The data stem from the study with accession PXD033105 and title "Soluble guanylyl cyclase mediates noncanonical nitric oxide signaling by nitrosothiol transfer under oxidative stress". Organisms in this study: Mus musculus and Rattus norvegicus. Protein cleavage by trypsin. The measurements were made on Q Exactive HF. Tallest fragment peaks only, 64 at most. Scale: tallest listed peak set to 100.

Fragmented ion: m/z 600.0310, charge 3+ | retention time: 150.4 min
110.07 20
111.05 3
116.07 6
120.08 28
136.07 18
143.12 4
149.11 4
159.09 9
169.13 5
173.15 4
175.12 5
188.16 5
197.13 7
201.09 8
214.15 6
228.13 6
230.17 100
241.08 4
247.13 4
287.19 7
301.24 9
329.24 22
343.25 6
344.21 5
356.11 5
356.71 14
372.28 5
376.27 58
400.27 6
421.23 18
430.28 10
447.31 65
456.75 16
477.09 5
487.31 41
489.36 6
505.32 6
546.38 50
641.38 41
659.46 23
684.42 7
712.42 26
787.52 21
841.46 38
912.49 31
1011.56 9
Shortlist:
* [+229.1629]-VTGPGAEAVQIVAK[+229.1629] | 99%
Modifications: a TMT 6/10/11-plex tag on the N-terminus and a TMT 6/10/11-plex tag on K14; Molecular formula: C75[13C]8H142N18[15N]2O23; Theoretical neutral mass: 1797.0766 Da; Mass error: -3.0 ppm; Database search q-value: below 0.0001; Precursor neutral mass: 1797.071 Da; Stretches of unproven order: P4-G5
Peak identities:
m/z 201.09: internal AE
m/z 228.13: internal VQ
m/z 230.17: intact tag
m/z 301.24: a1
m/z 329.24: b1
m/z 376.27: y1
m/z 430.28: b2
m/z 447.31: y2
m/z 487.31: b3
m/z 546.38: y3
m/z 641.38: b5
m/z 659.46: y4
m/z 684.42: a6
m/z 712.42: b6
m/z 787.52: y5
m/z 841.46: b7
m/z 912.49: b8
m/z 1011.56: b9